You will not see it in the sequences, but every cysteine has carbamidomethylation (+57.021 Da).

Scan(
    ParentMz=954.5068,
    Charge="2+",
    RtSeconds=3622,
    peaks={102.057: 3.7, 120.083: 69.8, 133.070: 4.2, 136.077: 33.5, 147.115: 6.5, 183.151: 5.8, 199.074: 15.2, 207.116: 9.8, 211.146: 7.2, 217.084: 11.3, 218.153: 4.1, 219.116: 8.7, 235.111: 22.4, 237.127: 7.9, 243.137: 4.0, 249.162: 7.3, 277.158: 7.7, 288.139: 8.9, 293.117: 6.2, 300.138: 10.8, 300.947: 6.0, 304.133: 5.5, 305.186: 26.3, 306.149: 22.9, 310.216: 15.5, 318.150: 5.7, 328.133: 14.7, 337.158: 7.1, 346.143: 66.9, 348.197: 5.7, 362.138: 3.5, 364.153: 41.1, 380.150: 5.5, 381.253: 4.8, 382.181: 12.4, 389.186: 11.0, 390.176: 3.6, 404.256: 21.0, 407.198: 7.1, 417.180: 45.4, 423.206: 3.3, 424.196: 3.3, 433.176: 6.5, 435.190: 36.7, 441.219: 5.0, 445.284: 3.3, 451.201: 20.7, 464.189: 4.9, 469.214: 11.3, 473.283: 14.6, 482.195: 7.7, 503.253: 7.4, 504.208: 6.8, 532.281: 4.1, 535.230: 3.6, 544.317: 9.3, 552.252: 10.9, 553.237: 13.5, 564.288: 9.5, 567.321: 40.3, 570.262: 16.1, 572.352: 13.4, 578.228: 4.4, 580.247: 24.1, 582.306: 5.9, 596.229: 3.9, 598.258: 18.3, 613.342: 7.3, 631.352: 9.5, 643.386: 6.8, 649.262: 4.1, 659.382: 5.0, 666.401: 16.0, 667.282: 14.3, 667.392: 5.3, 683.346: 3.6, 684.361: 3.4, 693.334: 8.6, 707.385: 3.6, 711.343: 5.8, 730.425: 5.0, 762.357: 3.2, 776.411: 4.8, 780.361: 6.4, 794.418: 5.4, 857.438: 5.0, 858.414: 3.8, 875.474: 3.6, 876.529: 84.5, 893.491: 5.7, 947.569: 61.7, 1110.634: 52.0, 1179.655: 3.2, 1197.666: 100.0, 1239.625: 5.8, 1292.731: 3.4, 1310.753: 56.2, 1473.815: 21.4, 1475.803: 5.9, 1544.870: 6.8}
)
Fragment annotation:
102.06	a1
120.08	F immonium
136.08	Y immonium
147.12	y1
183.15	internal-PI-CO
199.07	b2-H2O
207.12	internal-SF-CO
211.15	internal-PI
217.08	b2
218.15	y2
219.12	internal-FA
235.11	internal-SF
249.16	internal-YL-CO
277.16	internal-YL
288.14	internal-SFA-H2O
305.19	y3
306.15	internal-SFA
310.22	internal-PIV
346.14	b3-H2O
348.20	internal-AYL
364.15	b3
381.25	internal-APIV
382.18	internal-FAY
404.26	y4
407.20	a4
417.18	b4-H2O
435.19	b4
469.21	internal-SFAY
473.28	internal-PIVY
567.32	y5
570.26	a5
572.35	internal-PIVYV
580.25	b5-H2O
598.26	b5
659.38	internal-PIVYVS
683.35	a6
693.33	b6-H2O
711.34	b6
780.36	b7-H2O
876.53	y8
947.57	y9
1110.63	y10
1179.66	y11-H2O
1197.67	y11
1292.73	y12-H2O
1310.75	y12
1473.82	y13
Ranking: {"ESFAYLSYAPIVYVSAK": "99%"}
Modifications: none; Precursor error: +14.3 ppm; Bonds covered: 13 of 16; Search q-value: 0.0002; Neutral mass: 1906.999 Da

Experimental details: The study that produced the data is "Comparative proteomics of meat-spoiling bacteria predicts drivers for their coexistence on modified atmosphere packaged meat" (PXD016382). Recorded for this sample: material: bacterial cells; medium: meat simulation medium; time: exponential growth phase. Protein digestion was performed with trypsin. Fragmentation was carried out by HCD, with Q Exactive HF-X as the instrument.